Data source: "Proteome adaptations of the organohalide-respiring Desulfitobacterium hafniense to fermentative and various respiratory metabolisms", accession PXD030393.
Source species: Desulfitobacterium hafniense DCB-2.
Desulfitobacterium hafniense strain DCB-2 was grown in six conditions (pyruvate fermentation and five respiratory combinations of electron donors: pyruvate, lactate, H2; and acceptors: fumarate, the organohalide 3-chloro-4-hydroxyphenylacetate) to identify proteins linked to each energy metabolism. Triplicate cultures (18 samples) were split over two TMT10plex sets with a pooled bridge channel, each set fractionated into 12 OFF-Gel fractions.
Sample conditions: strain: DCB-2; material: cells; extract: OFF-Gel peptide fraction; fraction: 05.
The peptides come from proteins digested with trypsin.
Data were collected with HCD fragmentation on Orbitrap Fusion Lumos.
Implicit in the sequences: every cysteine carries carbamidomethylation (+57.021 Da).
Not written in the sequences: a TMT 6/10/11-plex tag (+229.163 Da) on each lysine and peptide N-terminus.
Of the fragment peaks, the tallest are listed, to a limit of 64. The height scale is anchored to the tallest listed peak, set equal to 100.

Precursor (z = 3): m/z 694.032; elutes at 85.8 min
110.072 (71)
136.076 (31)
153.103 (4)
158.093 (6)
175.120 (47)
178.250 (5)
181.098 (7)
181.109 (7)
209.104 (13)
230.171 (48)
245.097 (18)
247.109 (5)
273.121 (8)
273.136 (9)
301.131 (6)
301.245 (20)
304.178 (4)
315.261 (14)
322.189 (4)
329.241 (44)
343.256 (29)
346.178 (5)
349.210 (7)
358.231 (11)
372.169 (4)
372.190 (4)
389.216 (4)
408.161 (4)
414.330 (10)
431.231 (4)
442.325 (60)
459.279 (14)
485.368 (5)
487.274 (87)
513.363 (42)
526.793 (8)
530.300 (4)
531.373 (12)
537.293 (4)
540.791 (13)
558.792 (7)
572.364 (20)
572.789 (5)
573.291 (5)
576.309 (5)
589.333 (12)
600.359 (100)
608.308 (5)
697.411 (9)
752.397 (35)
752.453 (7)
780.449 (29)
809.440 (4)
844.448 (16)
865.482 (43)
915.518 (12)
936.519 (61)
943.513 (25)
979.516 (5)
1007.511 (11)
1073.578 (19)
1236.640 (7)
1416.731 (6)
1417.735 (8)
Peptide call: GAEIPM(+15.99)YHAIYTVVDR
Assignment confidence: 0.99
Molecular formula: C91[13C]4H147N22[15N]O27S
Explained intensity: 71%
Bonds covered: 12 of 15
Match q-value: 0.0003
Source protein: Nitrogen regulatory protein P-II (Dhaf_1144, B8G0Y8)
Protein positions: 117-132
Protein's organism: Desulfitobacterium hafniense
Observed mass: 2079.074 Da
Identified fragments: Imm-H at 110.072, Imm-Y at 136.076, y1-NH3 at 158.093, y1 at 175.120, internal-HA-CO at 181.109, internal-HA at 209.104, whole tag at 230.171, internal-PM(+15.99) at 245.097, y2-NH3 at 273.121, internal-YH-CO at 273.136, internal-YH at 301.131, internal-HAI at 322.189, b2 at 358.231, internal-YHA at 372.169, y3-NH3 at 372.190, y3 at 389.216, internal-PM(+15.99)Y at 408.161, a3 at 459.279, b3 at 487.274, y9²⁺ at 537.293, a4 at 572.364, b8²⁺ at 572.789, b8²⁺+i at 573.291, y5 at 589.333, b4 at 600.359, b9²⁺ at 608.308, b5 at 697.411, y6 at 752.397, b6-CH4SO at 780.449, b6 at 844.448, y7 at 865.482, y8 at 936.519, b7-CH4SO at 943.513, a7 at 979.516, b7 at 1007.511, y9 at 1073.578, y10 at 1236.640, y12-CH4SO at 1416.731, y12-CH4SO+i at 1417.735